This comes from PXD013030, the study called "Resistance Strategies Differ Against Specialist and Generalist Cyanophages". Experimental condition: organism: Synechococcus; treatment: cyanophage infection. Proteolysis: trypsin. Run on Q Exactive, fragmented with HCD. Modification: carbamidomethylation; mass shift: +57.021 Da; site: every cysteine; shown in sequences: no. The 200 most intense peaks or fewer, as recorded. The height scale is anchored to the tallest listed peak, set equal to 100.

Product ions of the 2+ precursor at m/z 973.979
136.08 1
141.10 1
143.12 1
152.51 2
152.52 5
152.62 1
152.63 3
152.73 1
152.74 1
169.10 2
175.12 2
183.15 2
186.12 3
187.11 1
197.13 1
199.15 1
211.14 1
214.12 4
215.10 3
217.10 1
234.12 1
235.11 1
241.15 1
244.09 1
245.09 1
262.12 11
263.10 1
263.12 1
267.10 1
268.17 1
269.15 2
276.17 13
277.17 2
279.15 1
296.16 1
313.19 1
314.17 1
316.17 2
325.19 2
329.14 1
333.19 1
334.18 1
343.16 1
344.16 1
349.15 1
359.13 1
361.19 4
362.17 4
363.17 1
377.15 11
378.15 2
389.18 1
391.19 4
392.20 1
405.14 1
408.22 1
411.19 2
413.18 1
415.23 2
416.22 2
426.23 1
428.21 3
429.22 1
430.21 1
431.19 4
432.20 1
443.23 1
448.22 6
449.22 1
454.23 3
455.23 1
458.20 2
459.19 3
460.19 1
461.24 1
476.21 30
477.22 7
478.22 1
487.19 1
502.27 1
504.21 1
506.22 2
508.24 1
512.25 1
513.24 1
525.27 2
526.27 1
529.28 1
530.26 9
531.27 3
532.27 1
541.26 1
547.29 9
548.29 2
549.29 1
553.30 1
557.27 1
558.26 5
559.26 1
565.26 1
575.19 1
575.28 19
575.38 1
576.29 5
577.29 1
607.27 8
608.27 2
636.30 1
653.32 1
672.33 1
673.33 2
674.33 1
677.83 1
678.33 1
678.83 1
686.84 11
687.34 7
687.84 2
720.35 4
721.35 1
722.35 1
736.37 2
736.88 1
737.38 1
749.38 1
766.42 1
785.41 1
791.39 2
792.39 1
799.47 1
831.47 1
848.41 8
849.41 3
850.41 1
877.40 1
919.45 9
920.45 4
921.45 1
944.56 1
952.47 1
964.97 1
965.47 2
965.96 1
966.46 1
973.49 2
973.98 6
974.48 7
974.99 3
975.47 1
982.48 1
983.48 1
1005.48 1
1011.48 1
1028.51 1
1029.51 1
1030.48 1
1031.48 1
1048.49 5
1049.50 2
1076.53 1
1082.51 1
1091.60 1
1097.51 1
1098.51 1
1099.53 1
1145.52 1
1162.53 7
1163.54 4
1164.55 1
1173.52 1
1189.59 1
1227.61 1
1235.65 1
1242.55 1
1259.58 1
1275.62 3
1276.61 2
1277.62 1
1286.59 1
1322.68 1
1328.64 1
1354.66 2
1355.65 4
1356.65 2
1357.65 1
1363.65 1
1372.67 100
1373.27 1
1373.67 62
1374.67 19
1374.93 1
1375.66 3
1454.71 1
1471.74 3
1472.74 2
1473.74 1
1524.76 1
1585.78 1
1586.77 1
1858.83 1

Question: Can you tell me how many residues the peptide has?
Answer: Number of residues: 18.

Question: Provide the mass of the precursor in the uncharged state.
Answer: 1945.943 Da, the result of (m/z minus 1.00728) times 2.

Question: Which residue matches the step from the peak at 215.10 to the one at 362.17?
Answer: The observed gap, 147.07, agrees with the residue mass of phenylalanine (F), 147.07.

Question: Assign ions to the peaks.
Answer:
175.12,y(1)
183.15,internal-PL-CO
186.12,internal-NV-CO
187.11,a(2)
197.13,internal-VP
211.14,internal-PL
214.12,internal-NV
215.10,b(2)
234.12,internal-FN-CO
244.09,internal-NE
262.12,internal-FN
263.12,internal-FN M+1
276.17,y(2)
277.17,y(2) M+1
313.19,internal-AGAI
325.19,internal-PLN
329.14,internal-EAGA
334.18,a(3)
344.16,b(3)-H2O
361.19,internal-FNV
362.17,b(3)
363.17,b(3) M+1
377.15,internal-DFN
378.15,internal-DFN M+1
391.19,y(3)
392.20,y(3) M+1
428.21,internal-LNEA
429.22,internal-LNEA M+1
448.22,a(4)
449.22,a(4) M+1
454.23,internal-PLNE
455.23,internal-PLNE M+1
458.20,b(4)-H2O
459.19,b(4)-NH3
460.19,b(4)-NH3 M+1
476.21,b(4)
477.22,b(4) M+1
478.22,b(4) M+2
506.22,y(4)
525.27,internal-PLNEA
526.27,internal-PLNEA M+1
547.29,a(5)
548.29,a(5) M+1
549.29,a(5) M+2
557.27,b(5)-H2O
558.26,b(5)-NH3
559.26,b(5)-NH3 M+1
575.28,b(5)
576.29,b(5) M+1
577.29,b(5) M+2
607.27,y(5)
608.27,y(5) M+1
672.33,b(6)
677.83,y(13)-H2O++
678.33,y(13)-NH3++
678.83,y(13)-NH3++ M+1
686.84,y(13)++
687.34,y(13)++ M+1
687.84,y(13)++ M+2
720.35,y(6)
721.35,y(6) M+1
722.35,y(6) M+2
736.37,y(14)++
736.88,y(14)++ M+1
737.38,y(14)++ M+2
785.41,b(7)
791.39,y(7)
792.39,y(7) M+1
848.41,y(8)
849.41,y(8) M+1
850.41,y(8) M+2
919.45,y(9)
920.45,y(9) M+1
921.45,y(9) M+2
964.97,precursor-H2O++
965.47,precursor-NH3++
973.98,precursor++
974.48,precursor++ M+1
974.99,precursor++ M+2
1011.48,b(9)-NH3
1028.51,b(9)
1029.51,b(9) M+1
1030.48,y(10)-H2O
1031.48,y(10)-H2O M+1
1048.49,y(10)
1049.50,y(10) M+1
1082.51,b(10)-NH3
1162.53,y(11)
1163.54,y(11) M+1
1164.55,y(11) M+2
1227.61,b(12)
1275.62,y(12)
1276.61,y(12) M+1
1277.62,y(12) M+2
1322.68,b(13)-H2O
1354.66,y(13)-H2O
1355.65,y(13)-NH3
1356.65,y(13)-NH3 M+1
1357.65,y(13)-NH3 M+2
1372.67,y(13)
1373.67,y(13) M+1
1374.67,y(13) M+2
1454.71,y(14)-NH3
1471.74,y(14)
1472.74,y(14) M+1
1473.74,y(14) M+2
1585.78,y(15)
1586.77,y(15) M+1

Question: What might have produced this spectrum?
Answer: VDFNVPLNEAGAITDDTR
Match probability: 0.99
Runners-up: none

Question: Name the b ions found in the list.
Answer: b2, b3, b4, b5, b6, b7, b9 and b12.

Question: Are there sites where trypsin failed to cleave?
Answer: No missed sites.